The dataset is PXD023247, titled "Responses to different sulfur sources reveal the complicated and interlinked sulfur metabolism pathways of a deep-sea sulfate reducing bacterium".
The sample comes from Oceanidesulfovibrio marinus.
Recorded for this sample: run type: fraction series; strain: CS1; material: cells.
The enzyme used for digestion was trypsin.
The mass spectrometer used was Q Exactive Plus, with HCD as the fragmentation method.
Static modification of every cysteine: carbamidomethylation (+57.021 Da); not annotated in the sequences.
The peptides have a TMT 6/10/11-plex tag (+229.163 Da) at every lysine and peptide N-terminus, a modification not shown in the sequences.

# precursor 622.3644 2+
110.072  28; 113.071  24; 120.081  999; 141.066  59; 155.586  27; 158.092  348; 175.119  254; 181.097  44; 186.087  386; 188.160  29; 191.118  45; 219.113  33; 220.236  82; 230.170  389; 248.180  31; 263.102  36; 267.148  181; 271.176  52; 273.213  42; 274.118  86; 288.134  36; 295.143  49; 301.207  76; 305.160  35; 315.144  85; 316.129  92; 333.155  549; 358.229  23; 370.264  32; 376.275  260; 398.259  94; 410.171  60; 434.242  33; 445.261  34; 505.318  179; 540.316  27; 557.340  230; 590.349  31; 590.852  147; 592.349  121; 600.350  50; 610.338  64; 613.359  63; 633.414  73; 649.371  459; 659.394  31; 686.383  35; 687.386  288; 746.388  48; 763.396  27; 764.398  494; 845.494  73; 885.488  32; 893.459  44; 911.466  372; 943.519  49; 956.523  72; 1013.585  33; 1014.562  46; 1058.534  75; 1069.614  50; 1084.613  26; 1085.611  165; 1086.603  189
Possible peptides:
1) AGSLEPTAIR, 99%
Calculated mass: 1242.7135 Da | Bonds covered: 8 of 9 | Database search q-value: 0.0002
Labelled peaks: 158.092 (y1-NH3), 175.119 (y1), 230.170 (cleaved tag), 271.176 (y2-NH3), 273.213 (a1), 301.207 (b1), 358.229 (b2), 445.261 (b3), 540.316 (y5-NH3), 557.340 (y5), 613.359 (precursor-H2O^2), 659.394 (a5), 686.383 (y6), 687.386 (b5), 885.488 (b7), 943.519 (y9), 956.523 (b8), 1069.614 (b9)